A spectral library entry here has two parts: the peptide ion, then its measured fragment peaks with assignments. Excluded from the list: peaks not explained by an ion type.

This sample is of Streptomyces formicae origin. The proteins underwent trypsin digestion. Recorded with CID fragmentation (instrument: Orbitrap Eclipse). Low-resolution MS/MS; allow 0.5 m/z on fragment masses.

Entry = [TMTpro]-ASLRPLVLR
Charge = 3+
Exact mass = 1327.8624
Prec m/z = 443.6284
peak_mz	relative abundance [%]	annotation
366.69	100.0	b(4)^2+
597.41	98.5	y(5)
577.87	97.7	b(8)^2+
521.32	49.2	b(7)^2+
175.02	24.3	y(1)
576.33	20.9	b(3)
598.33	20.8	y(5) iso1
299.18	18.6	y(5)^2+
463.27	15.9	b(2)
437.78	13.7	precursor-H2O^3+
471.76	10.9	b(6)^2+
387.22	10.9	y(3)
433.87	10.2	y(7)^2+
376.22	9.7	b(1)
END
Confidence: almost certain

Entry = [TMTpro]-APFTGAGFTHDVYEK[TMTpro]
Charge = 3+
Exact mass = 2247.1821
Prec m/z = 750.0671
peak_mz	relative abundance [%]	annotation
704.33	100.0	b(11)^2+
743.39	63.7	y(3)
451.34	50.3	y(1)
580.35	48.7	y(2)
835.37	40.3	b(13)^2+
957.49	33.1	y(5)
547.76	31.2	y(6)^2+
842.44	30.9	y(4)
899.85	27.6	b(14)^2+
937.45	26.2	y(14)^2+
1154.57	24.5	b(9)
744.42	22.5	y(3) iso1
958.51	21.6	y(5) iso1
843.45	21.3	y(4) iso1
598.32	19.3	y(7)^2+
906.35	18.8	b(7)
376.24	18.5	b(1)
END
Confidence: almost certain

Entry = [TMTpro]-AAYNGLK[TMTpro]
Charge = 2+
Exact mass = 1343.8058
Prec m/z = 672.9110
peak_mz	relative abundance [%]	annotation
969.63	100.0	y(6)
451.33	81.0	y(1)
894.52	79.4	b(6)
376.25	63.7	b(1)
663.94	55.8	precursor-H2O^2+
898.58	54.8	y(5)
447.31	49.9	b(2)
724.42	46.5	b(4)
735.53	46.1	y(4)
610.42	43.2	b(3)
621.54	42.9	y(3)
564.37	19.3	y(2)
781.43	17.1	b(5)
895.46	12.8	b(6) iso1
348.36	12.1	a(1)
866.52	10.6	a(6)
899.41	9.8	y(5) iso1
END
Confidence: almost certain